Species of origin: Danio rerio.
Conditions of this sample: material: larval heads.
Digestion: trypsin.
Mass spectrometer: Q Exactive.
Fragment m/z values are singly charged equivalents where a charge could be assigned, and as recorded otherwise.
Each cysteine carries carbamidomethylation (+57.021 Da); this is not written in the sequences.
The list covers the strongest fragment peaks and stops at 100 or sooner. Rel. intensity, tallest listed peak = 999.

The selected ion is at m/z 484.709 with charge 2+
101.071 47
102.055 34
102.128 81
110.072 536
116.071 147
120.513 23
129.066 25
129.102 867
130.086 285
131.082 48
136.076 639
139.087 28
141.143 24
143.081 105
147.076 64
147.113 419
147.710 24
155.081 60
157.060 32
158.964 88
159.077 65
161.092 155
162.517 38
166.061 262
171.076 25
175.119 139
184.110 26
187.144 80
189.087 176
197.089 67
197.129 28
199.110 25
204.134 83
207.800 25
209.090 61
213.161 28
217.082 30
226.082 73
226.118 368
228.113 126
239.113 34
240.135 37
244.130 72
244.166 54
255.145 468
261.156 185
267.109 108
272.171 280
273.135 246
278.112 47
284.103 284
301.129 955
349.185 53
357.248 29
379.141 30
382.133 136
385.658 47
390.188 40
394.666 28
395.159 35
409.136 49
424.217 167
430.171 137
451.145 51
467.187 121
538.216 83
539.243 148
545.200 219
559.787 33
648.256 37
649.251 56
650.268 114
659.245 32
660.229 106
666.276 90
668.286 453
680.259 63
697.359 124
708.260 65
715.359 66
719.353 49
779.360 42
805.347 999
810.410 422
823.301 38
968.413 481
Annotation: 147.113 -> y1 | 261.156 -> y2 | 424.217 -> y3 | 539.243 -> y4 | 668.286 -> y5 | 805.347 -> y6 | 301.129 -> b2 | 430.171 -> b3 | 545.200 -> b4 | 708.260 -> b5 | 129.102 -> y1-H2O | 130.086 -> y1-NH3 | 244.130 -> y2-NH3 | 650.268 -> y5-H2O | 394.666 -> y6-NH3 2+ | 273.135 -> a2 | 968.413 -> precursor | 239.113 -> int(HE-CO) | 267.109 -> int(HE) | 278.112 -> int(YN) | 382.133 -> int(HED) | 102.055 -> imm. E | 110.072 -> imm. H | 136.076 -> imm. Y
Rank 1: YHEDYNK, 0.99
Mods: none | Monoisotopic mass: 967.4036 Da | Matched intensity: 57% | Measured neutral mass: 967.403 Da